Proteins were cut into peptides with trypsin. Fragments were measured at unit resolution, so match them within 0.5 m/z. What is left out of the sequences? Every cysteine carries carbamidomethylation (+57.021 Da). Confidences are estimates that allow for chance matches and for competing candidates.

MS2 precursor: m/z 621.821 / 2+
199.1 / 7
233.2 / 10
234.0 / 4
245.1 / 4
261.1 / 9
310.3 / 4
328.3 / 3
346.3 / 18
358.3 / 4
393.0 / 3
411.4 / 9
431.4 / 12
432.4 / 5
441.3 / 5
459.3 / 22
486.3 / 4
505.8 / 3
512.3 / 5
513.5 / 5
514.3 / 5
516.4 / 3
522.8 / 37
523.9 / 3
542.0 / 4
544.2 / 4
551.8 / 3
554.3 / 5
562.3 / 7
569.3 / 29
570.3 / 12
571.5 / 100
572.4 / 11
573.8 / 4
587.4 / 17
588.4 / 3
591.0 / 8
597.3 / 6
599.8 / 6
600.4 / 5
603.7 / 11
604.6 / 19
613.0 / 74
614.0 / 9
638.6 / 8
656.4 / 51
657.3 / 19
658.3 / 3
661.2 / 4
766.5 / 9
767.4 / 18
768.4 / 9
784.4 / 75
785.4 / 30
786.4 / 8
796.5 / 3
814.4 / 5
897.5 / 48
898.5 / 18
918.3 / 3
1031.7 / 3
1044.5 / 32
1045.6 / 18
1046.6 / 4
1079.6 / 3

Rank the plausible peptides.
TPFLQSGTTYK
Confidence: confident

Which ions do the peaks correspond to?
- 199.1: b2
- 310.3: y2
- 328.3: b3-H2O
- 346.3: b3
- 411.4: y3
- 431.4: a4
- 441.3: b4-H2O
- 459.3: b4
- 512.3: y4
- 522.8: y9^2+
- 569.3: y5
- 571.5: y10^2+
- 587.4: b5
- 588.4: b5 13C
- 613.0: precursor-H2O^2+
- 656.4: y6
- 766.5: y7-H2O
- 767.4: y7-NH3
- 768.4: y7-NH3 13C
- 784.4: y7
- 785.4: y7 13C
- 814.4: b8-H2O
- 897.5: y8
- 898.5: y8 13C
- 1044.5: y9
- 1045.6: y9 13C
- 1079.6: b10-NH3

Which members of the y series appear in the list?
y2, y3, y4, y5, y6, y7, y8, y9 and y10.

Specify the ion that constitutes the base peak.
It is y10^2+ at m/z 571.5: the last 10 residues (PFLQSGTTYK), charge 2+.

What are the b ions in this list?
b2, b3, b4 and b5.

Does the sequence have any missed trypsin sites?
Zero.